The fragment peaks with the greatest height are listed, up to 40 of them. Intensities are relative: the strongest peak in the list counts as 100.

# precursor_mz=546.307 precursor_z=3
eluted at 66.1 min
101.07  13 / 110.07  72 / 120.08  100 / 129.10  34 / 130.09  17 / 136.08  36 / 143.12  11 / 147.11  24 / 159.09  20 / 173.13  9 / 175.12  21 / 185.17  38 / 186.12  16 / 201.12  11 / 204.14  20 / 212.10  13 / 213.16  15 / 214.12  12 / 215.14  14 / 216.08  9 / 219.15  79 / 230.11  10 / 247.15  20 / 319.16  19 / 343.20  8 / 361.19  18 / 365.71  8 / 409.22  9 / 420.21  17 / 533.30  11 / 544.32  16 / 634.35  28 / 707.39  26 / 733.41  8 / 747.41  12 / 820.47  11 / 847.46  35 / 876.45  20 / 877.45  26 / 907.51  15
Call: TGHALLHSLYGQALR
Confidence in the match: 90%
Modified residues: none
Formula: C73H117N23O20
Theoretical neutral mass: 1635.8845 Da
Matched intensity: 25%
Bonds covered: 5 of 14
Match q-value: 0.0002
Taxon: Candida albicans
Observed mass: 1635.899 Da
Labelled peaks: 101.07: Q immonium, 110.07: H immonium, 136.08: Y immonium, 175.12: y1, 365.71: b7 2+, 409.22: b8 2+, 544.32: y5, 707.39: y6, 820.47: y7, 907.51: y8

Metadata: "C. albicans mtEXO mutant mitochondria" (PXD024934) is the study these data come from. The biological material was derived from Candida albicans. The sample: material: isolated mitochondria; extract: FASP trypsin digest. Proteolysis: trypsin. Fragmentation: HCD; instrument: LTQ Orbitrap Elite.